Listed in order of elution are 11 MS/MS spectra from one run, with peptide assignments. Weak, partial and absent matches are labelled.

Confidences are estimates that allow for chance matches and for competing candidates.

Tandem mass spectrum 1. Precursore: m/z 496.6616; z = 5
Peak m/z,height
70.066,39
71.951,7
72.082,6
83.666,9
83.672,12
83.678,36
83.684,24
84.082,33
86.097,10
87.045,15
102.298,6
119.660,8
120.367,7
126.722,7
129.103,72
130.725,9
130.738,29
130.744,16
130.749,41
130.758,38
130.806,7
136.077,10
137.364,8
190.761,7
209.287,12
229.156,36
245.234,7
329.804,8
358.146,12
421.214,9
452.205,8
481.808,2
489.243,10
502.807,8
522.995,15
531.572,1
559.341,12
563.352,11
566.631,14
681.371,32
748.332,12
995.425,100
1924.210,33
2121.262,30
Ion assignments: none made
Interpretation: none found

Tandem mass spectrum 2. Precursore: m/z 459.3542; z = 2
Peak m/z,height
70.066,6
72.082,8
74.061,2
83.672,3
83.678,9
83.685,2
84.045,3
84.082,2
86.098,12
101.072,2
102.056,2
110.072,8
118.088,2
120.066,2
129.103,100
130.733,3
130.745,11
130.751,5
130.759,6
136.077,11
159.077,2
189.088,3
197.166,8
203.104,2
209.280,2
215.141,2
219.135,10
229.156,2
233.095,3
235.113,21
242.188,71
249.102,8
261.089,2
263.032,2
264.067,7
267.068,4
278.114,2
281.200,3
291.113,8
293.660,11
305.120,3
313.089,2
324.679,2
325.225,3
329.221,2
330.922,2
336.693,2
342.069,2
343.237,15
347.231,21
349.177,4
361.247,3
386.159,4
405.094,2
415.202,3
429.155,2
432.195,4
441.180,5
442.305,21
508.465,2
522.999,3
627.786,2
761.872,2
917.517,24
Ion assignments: none made
Interpretation: unidentified

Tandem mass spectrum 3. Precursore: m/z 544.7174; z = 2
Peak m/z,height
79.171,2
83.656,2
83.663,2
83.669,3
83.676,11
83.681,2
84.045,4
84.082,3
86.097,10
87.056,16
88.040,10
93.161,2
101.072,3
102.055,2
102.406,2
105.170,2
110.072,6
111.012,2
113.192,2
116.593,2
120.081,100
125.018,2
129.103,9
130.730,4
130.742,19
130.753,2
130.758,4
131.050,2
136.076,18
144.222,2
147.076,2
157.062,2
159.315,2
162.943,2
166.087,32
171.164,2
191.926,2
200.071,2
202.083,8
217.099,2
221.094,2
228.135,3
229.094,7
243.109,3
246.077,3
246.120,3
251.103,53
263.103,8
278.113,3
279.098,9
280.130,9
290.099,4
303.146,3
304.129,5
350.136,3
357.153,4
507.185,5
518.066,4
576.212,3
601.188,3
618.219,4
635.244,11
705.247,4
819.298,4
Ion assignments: none made
Interpretation: no confident match

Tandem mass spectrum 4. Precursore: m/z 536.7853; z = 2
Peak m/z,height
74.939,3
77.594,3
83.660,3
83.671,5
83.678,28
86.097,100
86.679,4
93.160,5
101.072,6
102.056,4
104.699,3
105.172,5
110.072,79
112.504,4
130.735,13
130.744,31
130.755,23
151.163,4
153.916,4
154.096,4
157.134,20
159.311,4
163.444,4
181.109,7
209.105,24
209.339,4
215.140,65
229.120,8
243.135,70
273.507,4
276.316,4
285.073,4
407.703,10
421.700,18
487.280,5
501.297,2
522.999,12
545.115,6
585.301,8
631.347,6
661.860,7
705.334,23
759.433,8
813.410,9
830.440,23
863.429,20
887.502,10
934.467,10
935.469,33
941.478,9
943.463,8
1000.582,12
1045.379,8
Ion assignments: none made
Interpretation: none found

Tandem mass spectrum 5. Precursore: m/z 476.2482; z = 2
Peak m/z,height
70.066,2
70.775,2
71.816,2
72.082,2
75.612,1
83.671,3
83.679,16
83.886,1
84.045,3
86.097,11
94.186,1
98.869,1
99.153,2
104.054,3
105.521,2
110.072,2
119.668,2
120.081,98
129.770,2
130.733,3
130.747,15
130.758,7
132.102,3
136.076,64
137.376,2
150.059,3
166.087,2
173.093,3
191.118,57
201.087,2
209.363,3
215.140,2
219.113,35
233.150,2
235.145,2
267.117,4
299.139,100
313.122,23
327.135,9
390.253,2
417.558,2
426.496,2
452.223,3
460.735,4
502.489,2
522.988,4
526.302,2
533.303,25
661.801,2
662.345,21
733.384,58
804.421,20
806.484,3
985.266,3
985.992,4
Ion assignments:
mz,ion
84.045,imm(E-18)
86.097,imm(L/I)
120.081,imm(F)
132.102,y1
173.093,AE-28 internal
191.118,a2
201.087,AE internal
215.140,y2-18
219.113,b2
233.150,y2
533.303,y5
662.345,y6
733.384,y7
804.421,y8
Interpretation: FAAEGRSTL (0.95)

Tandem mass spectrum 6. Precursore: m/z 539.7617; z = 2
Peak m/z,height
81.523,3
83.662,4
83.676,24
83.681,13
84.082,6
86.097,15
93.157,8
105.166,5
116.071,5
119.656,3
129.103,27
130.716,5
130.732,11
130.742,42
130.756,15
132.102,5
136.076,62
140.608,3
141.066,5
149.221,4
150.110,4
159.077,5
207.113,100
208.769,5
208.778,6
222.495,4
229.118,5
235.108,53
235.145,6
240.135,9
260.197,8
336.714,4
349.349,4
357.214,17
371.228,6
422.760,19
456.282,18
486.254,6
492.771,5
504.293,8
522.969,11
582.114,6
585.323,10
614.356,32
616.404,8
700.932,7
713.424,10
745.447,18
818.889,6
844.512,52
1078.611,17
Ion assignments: none made
Interpretation: no peptide assigned

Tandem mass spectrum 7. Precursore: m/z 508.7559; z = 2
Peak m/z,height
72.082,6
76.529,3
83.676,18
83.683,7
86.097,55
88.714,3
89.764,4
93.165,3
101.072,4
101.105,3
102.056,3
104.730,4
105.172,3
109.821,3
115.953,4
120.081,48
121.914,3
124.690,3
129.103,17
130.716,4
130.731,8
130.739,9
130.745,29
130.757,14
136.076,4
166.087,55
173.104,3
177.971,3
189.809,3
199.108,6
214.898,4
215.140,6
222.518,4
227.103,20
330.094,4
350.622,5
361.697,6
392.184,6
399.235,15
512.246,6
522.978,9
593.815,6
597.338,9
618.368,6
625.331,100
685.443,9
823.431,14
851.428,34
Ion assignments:
mz,ion
86.097,imm(L/I)
101.072,imm(Q)
102.056,imm(E)
120.081,imm(F)
166.087,y1
199.108,PE-28 internal
215.140,b2
227.103,PE internal
392.184,y3
597.338,a6
625.331,b6
823.431,a8
851.428,b8
Interpretation: TLNPQAPEF (0.35); else IERPEPEF (0.20); else anything else (0.45)

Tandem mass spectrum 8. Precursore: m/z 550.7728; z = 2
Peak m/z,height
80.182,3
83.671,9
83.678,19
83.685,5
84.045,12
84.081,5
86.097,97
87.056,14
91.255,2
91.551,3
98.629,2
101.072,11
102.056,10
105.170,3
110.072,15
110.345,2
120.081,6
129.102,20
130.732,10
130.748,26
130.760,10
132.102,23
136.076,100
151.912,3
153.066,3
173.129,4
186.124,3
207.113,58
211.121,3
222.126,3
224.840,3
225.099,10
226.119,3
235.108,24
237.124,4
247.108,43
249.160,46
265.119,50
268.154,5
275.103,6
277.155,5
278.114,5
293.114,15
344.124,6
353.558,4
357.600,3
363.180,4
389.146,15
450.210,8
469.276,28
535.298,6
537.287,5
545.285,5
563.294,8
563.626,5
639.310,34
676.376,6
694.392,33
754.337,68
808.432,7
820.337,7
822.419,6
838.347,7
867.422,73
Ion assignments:
mz,ion
84.045,imm(E-18)
86.097,imm(L/I)
87.056,imm(N)
101.072,imm(Q)
102.056,a1
110.072,imm(H)
132.102,y1
136.076,imm(Y)
265.119,a2
275.103,b2-18
293.114,b2
363.180,PQH internal
389.146,b3-18
450.210,PQHS internal
469.276,y4
563.294,PQHSL internal
676.376,y6-18
694.392,y6
808.432,y7
838.347,b7-18
Interpretation: EYNPQHSLL (0.85); else anything else (0.15)

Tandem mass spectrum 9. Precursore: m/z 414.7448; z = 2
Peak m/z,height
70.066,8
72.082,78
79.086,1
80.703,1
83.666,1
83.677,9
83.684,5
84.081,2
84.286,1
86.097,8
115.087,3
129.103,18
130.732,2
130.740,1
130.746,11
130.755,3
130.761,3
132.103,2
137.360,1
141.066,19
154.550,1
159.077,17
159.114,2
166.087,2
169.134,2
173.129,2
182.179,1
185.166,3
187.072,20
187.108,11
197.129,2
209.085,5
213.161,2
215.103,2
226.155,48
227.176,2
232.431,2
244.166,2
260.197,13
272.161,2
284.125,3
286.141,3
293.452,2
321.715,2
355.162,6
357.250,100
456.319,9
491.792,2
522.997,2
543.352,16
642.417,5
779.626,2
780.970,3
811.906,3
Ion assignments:
mz,ion
70.066,imm(P)
72.082,imm(V)
84.081,imm(K-17)
86.097,imm(L/I)
132.103,y1
159.077,a2
159.114,VS-28 internal
169.134,VP-28 internal
187.072,b2
187.108,VS internal
197.129,VP internal
215.103,DV internal
226.155,PK internal
260.197,y2
286.141,b3
321.715,y6^2+
355.162,b4-18
357.250,y3
456.319,y4
543.352,y5
642.417,y6
Interpretation: ADVSVPKL (0.95)

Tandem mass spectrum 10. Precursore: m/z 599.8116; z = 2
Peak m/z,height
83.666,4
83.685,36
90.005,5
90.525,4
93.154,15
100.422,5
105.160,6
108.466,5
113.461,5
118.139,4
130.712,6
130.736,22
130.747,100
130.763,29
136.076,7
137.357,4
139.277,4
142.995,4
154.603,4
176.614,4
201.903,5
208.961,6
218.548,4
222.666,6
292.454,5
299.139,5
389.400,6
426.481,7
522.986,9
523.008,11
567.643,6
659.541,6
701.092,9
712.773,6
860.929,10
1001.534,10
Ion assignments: none made
Interpretation: unassigned

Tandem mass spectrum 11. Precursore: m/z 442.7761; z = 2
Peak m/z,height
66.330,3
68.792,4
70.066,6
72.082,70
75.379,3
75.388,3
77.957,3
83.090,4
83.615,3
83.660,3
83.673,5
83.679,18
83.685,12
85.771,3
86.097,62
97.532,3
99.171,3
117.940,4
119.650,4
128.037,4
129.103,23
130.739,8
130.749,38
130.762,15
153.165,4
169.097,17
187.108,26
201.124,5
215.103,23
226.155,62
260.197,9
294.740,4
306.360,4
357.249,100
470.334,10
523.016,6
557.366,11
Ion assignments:
mz,ion
70.066,imm(P)
72.082,imm(V)
86.097,imm(L/I)
187.108,a2
201.124,IS internal
215.103,b2
226.155,PK internal
260.197,y2
357.249,y3
470.334,y4
557.366,y5
Interpretation: VDISLPKL (0.90)

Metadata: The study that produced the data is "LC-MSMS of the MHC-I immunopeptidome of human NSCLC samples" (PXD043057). The origin of the sample is Homo sapiens. Sample conditions: material: lung tumor tissue; clinical group: non-small cell lung carcinoma; extract: MHC class I immunoprecipitation (W6/32), eluted peptides. Proteolytic digestion was not part of the sample preparation. Mass spectrometer used: orbitrap.